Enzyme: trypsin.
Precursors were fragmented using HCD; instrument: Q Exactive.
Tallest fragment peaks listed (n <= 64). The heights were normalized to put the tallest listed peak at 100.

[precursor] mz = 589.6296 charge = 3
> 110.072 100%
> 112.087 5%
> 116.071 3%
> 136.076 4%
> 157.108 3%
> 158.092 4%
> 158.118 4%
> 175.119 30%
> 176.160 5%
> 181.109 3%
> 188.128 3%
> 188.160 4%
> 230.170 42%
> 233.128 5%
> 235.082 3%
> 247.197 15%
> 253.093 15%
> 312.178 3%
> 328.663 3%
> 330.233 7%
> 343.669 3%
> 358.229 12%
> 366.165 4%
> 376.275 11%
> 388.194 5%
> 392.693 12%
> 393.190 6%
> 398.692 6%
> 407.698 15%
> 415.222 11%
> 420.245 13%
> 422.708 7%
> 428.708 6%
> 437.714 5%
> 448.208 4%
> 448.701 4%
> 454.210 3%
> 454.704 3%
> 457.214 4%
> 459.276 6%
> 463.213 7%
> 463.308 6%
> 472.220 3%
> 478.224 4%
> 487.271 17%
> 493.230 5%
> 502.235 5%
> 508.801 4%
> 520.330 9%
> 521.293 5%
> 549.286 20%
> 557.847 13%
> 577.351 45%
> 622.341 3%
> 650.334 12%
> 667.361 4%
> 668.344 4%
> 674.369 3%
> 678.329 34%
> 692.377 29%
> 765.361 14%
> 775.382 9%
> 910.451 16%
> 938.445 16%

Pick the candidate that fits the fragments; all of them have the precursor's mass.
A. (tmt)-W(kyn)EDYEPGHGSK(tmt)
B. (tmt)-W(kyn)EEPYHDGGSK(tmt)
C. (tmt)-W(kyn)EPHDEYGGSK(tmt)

Answer: B

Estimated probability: 90%
Labelled peaks: {"110.072": "H immonium", "136.076": "Y immonium", "230.170": "intact tag", "253.093": "internal-HD", "376.275": "y1", "415.222": "y6(2+)", "420.245": "b1", "463.308": "y2", "520.330": "y3", "521.293": "a2", "549.286": "b2", "577.351": "y4", "650.334": "a3", "674.369": "y5-18", "678.329": "b3", "692.377": "y5", "775.382": "b4", "910.451": "a5", "938.445": "b5"}